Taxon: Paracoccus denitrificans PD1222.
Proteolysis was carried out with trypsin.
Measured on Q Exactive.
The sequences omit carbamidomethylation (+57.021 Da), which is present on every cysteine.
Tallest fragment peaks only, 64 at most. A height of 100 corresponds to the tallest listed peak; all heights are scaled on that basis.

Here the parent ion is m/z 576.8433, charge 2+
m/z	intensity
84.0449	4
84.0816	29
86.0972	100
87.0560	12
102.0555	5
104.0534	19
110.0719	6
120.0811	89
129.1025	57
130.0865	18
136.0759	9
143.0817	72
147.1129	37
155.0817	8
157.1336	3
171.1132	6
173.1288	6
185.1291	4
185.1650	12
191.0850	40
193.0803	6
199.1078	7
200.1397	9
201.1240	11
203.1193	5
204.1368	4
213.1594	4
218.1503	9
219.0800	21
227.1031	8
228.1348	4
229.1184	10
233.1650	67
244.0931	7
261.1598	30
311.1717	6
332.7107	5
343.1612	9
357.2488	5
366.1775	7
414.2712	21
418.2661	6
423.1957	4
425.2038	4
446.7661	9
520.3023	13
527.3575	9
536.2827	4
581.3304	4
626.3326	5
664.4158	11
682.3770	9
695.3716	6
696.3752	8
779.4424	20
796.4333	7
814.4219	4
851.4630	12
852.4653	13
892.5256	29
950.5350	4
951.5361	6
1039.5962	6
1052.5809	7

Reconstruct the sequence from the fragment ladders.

Converting the precursor at m/z 576.8433 (2+) to neutral mass gives 1151.672 Da.

y ladder from the C-terminus, baseline water + proton = 19.018:
y1 147.1129: +128.0951 = K
y3 357.2488: +210.1359 = a mass that would fit L/I + P
y4 414.2712: +57.0224 = G
y5 527.3575: +113.0863 = L/I
y6 664.4158: +137.0583 = H
y7 779.4424: +115.0266 = D
y8 892.5256: +113.0832 = L/I
y9 1039.5962: +147.0706 = F
Gap from the last y ion to MH+: 113.08 = L/I

Reading from the N-terminal end, the b series starts at a proton (1.007):
b2 261.1598: +260.1525 = a mass that would fit F + L/I
b ion 626.3326: +365.1728 = a gap of unknown composition
b ion 796.4333: +170.1007 = a mass that would fit A + V, or G + L/I
Final b -> MH+ less water: 338.24 = a gap of unknown composition

From these steps alone: LFLDHLG[210.1359 Da]K. L = Leu or Ile.

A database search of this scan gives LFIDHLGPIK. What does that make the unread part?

210.1359: PI, 210.137 by calculation
Whole peptide: calculated 1151.670 Da, measured 1151.672.

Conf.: 99%
Marked peaks:
Imm-K-17: 84.0816
Imm-L/I: 86.0972
Imm-H: 110.0719
Imm-F: 120.0811
y1-18: 129.1025
y1-17: 130.0865
y1: 147.1129
GP internal: 155.0817
LG internal: 171.1132
ID-28 internal: 201.1240
ID internal: 229.1184
a2: 233.1650
b2: 261.1598
y6^2+: 332.7107
y3: 357.2488
IDH internal: 366.1775
y4: 414.2712
DHLG internal: 423.1957
y8^2+: 446.7661
y9^2+: 520.3023
y5: 527.3575
b5: 626.3326
y6: 664.4158
y7: 779.4424
b7: 796.4333
y8: 892.5256
y9: 1039.5962